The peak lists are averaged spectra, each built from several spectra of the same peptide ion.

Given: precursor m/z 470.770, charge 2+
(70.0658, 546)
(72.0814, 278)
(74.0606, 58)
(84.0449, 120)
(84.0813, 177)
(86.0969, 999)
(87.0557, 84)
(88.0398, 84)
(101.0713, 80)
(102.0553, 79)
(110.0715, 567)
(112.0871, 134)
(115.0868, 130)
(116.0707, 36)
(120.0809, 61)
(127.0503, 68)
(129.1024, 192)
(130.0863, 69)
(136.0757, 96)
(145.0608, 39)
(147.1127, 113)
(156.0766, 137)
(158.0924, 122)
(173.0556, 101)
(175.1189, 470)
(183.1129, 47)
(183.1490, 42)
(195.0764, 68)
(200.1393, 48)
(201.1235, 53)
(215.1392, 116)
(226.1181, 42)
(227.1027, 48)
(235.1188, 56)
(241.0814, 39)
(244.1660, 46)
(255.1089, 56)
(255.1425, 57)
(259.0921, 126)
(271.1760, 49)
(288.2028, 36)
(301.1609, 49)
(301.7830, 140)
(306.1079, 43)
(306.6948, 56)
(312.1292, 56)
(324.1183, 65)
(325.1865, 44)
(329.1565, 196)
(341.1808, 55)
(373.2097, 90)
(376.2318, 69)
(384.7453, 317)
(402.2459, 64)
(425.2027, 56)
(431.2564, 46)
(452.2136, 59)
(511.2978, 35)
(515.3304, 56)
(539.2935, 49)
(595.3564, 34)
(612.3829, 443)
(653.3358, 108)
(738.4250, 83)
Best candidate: GDRPINLR
How sure: confident
Mods: none | Molecular formula: C39H69N15O12 | Monoisotopic mass: 939.5250 Da | Backbone bonds with an ion: 6 of 7 | From protein: Right origin-binding protein (rob, P0ACI0) | Protein positions: 273-280
Fragment matches:
(70.0658, 546) <immonium P>
(72.0814, 278) <unknown>
(74.0606, 58) <unknown>
(84.0449, 120) <unknown>
(84.0813, 177) <unknown>
(86.0969, 999) <immonium L/I>
(87.0557, 84) <immonium N>
(88.0398, 84) <immonium D>
(101.0713, 80) <unknown>
(102.0553, 79) <unknown>
(110.0715, 567) <unknown>
(112.0871, 134) <immonium R-NH3>
(115.0868, 130) <unknown>
(116.0707, 36) <unknown>
(120.0809, 61) <unknown>
(127.0503, 68) <unknown>
(129.1024, 192) <unknown>
(130.0863, 69) <unknown>
(136.0757, 96) <unknown>
(145.0608, 39) <a(2)>
(147.1127, 113) <unknown>
(156.0766, 137) <unknown>
(158.0924, 122) <y(1)-NH3>
(173.0556, 101) <b(2)>
(175.1189, 470) <y(1)>
(183.1129, 47) <unknown>
(183.1490, 42) <unknown>
(195.0764, 68) <unknown>
(200.1393, 48) <unknown>
(201.1235, 53) <unknown>
(215.1392, 116) <unknown>
(226.1181, 42) <unknown>
(227.1027, 48) <unknown>
(235.1188, 56) <unknown>
(241.0814, 39) <unknown>
(244.1660, 46) <unknown>
(255.1089, 56) <unknown>
(255.1425, 57) <unknown>
(259.0921, 126) <unknown>
(271.1760, 49) <y(2)-NH3>
(288.2028, 36) <y(2)>
(301.1609, 49) <a(3)>
(301.7830, 140) <unknown>
(306.1079, 43) <unknown>
(306.6948, 56) <y(5)++>
(312.1292, 56) <b(3)-NH3>
(324.1183, 65) <unknown>
(325.1865, 44) <PIN internal>
(329.1565, 196) <b(3)>
(341.1808, 55) <unknown>
(373.2097, 90) <unknown>
(376.2318, 69) <y(6)-NH3++>
(384.7453, 317) <y(6)++>
(402.2459, 64) <y(3)>
(425.2027, 56) <unknown>
(431.2564, 46) <unknown>
(452.2136, 59) <unknown>
(511.2978, 35) <a(5)>
(515.3304, 56) <y(4)>
(539.2935, 49) <b(5)>
(595.3564, 34) <y(5)-NH3>
(612.3829, 443) <y(5)>
(653.3358, 108) <b(6)>
(738.4250, 83) <unknown>

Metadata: Derived from Escherichia coli. Tandem mass spectra were obtained by HCD.